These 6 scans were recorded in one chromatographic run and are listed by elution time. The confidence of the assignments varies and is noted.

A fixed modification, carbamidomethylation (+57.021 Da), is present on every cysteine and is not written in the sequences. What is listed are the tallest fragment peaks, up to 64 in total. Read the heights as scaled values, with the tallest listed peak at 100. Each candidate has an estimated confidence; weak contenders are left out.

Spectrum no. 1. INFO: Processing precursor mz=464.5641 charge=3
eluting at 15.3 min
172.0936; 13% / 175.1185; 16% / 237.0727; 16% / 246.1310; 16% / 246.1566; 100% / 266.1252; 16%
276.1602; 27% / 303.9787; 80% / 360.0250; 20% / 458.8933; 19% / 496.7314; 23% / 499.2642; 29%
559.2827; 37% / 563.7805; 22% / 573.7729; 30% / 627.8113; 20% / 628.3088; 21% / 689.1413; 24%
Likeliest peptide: HQEHRTEIDAR - good, 90%
Molecular formula: C56H90N22O20
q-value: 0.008
Peak annotations: {"246.1566": "y2", "573.7729": "b9^2+", "499.2642": "y8^2+", "563.7805": "y9^2+", "628.3088": "y10^2+ iso1", "627.8113": "y10^2+", "458.8933": "p-NH3^3+", "175.1185": "y1", "266.1252": "b2"}

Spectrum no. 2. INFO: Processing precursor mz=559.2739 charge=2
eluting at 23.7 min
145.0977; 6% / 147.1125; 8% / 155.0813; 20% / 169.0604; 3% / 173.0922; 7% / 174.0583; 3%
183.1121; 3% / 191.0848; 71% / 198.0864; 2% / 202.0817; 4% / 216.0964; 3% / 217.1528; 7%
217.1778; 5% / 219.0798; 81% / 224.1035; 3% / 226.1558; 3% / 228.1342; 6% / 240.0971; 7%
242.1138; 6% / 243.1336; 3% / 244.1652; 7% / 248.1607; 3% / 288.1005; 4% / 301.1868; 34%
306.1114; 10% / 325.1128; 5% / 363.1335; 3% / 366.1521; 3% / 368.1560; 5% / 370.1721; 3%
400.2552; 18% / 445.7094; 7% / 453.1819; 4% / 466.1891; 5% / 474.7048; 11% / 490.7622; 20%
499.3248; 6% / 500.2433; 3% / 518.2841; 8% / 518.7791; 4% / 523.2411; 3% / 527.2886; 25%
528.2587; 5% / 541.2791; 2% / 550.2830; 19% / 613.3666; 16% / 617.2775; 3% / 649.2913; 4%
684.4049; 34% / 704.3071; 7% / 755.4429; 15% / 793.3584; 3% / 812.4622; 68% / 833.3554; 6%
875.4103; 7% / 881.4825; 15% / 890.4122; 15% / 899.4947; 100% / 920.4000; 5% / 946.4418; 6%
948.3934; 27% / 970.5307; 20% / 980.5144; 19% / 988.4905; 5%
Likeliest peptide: no reliable match

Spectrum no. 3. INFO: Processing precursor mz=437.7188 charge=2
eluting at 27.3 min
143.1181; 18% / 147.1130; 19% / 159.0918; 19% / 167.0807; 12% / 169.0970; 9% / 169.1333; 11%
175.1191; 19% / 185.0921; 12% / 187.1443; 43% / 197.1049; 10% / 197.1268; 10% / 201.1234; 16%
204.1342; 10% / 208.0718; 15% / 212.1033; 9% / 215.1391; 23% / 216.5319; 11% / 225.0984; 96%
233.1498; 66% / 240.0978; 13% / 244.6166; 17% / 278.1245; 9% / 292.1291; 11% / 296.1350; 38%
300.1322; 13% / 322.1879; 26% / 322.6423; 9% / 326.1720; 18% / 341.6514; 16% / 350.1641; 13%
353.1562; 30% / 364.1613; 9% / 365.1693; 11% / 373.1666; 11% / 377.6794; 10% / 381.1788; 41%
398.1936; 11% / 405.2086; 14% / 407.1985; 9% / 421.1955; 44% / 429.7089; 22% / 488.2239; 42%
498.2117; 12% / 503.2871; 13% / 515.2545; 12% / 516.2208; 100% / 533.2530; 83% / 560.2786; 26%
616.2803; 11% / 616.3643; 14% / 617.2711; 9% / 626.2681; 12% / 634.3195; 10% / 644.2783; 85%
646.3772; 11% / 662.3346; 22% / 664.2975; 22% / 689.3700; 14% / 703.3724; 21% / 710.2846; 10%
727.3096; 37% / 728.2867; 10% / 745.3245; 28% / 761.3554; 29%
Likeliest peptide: LPAEMEGK - tentative, 50%
Peak annotations: {"381.1788": "y7^2+", "761.3554": "y7", "664.2975": "y6", "147.1130": "y1", "204.1342": "y2"}
Likely co-fragmented peptide: SHAGYQTI [z=2] - b2 225.0984, y2 233.1498, b3 296.1350, b4 353.1562, b5 516.2208, b6 644.2783, b7 745.3245

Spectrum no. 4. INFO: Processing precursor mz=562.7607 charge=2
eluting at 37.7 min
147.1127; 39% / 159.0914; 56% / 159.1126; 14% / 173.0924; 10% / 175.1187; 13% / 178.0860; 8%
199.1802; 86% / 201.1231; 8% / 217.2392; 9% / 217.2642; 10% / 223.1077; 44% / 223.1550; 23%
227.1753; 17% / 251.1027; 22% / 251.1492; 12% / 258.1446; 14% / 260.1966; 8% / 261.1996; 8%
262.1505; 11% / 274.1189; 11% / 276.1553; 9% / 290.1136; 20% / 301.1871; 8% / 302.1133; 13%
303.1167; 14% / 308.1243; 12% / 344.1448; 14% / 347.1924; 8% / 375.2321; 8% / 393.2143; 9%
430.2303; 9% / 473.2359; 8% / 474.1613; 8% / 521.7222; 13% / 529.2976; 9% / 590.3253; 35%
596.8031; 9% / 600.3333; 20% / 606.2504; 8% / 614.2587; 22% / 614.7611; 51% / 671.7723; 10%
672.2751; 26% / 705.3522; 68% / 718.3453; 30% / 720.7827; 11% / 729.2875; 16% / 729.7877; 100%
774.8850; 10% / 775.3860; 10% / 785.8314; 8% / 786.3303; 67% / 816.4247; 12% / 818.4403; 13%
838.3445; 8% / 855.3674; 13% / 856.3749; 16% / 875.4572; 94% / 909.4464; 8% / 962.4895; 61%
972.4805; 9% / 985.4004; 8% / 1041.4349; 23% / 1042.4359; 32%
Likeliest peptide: unknown
Part of the spectrum fits: YSGLDSQLSR [z=2] - y1 175.1187, b2 251.1027, y2 262.1505, b3 308.1243, y3 375.2321, y5 590.3253, y6 705.3522, y7 818.4403, y8 875.4572, y9 962.4895

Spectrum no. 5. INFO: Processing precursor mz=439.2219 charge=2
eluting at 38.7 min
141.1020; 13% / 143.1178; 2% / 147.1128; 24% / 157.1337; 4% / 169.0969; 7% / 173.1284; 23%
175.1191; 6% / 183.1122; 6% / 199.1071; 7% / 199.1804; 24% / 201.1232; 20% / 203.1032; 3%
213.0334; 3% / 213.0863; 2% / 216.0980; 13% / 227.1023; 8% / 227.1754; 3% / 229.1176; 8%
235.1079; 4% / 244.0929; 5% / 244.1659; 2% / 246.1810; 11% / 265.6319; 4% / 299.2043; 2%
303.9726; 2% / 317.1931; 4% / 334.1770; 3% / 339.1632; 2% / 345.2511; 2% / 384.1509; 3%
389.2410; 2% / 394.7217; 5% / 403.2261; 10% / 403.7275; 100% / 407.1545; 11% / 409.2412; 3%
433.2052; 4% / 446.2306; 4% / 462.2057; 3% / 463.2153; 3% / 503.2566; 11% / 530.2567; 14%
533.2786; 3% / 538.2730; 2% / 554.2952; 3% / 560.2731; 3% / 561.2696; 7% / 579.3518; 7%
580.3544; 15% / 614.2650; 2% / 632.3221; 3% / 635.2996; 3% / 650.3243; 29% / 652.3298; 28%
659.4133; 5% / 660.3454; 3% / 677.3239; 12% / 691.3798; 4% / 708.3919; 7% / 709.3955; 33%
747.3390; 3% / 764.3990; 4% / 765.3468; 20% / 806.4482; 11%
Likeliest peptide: SIFPGGGDK - speculative, 35%
Peak annotations: {"147.1128": "y1", "173.1284": "a2", "201.1232": "b2", "530.2567": "y6", "677.3239": "y7", "183.1122": "b2-H2O", "265.6319": "y6^2+", "433.2052": "y5", "339.1632": "y7^2+"}

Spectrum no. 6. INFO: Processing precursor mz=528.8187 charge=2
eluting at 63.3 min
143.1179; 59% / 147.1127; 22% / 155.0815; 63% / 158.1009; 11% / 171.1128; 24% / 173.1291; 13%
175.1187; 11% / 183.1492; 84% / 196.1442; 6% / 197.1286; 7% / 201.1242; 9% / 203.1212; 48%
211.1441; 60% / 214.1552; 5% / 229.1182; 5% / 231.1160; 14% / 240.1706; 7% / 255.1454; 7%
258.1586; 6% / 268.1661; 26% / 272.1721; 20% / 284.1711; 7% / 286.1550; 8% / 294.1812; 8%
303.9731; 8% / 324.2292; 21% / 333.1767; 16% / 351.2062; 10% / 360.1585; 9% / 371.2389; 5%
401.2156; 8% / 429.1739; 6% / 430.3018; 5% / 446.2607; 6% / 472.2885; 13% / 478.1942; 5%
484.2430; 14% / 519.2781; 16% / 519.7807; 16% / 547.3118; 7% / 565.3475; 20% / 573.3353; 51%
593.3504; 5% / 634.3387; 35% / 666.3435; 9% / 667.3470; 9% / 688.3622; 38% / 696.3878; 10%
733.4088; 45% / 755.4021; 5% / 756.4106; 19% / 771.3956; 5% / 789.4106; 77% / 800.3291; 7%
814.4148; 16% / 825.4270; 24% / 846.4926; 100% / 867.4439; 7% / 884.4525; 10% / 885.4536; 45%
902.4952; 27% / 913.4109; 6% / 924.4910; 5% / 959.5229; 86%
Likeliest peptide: unassigned

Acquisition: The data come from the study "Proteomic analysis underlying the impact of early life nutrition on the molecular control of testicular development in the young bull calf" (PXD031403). The specimen is from Bos taurus. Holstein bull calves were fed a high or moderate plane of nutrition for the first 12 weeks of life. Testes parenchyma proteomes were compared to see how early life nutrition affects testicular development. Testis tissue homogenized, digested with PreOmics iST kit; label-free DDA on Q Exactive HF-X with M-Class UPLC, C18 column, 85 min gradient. Experimental condition: material: testes parenchyma. The digesting enzyme was trypsin. The technique used to fragment the peptides was HCD.